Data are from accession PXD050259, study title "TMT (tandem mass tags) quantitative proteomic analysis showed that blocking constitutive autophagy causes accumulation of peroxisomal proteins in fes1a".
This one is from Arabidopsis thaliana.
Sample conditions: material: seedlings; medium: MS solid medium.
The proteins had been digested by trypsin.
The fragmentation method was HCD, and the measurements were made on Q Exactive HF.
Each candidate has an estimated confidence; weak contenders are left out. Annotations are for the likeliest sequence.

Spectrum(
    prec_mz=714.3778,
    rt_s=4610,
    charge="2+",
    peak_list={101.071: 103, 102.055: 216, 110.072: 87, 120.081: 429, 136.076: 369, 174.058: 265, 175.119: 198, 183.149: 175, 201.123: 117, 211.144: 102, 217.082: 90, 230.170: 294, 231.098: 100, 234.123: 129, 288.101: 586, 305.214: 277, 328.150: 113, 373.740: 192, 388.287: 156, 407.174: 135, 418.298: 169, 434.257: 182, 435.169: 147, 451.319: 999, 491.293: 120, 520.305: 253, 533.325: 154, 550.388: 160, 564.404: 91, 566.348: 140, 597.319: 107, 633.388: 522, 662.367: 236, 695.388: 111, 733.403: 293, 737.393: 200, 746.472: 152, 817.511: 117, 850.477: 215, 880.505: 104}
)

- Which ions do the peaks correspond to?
  101.071: imm Q, 120.081: imm F, 174.058: b1, 288.101: b2, 305.214: tag ion, 407.174: a3, 435.169: b3, 451.319: y1, 550.388: y2, 880.505: y5

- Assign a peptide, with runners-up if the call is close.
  {"[Acetyl]-MNFISDQVK[TMTpro]": "confident"}

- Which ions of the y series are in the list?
  y1, y2 and y5.

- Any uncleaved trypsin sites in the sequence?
  No missed cleavages.

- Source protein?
  Nodulin-related protein 2 (At1g13930, Q9XI93), residues 1 to 9; it is shared, with other genes numbering 1.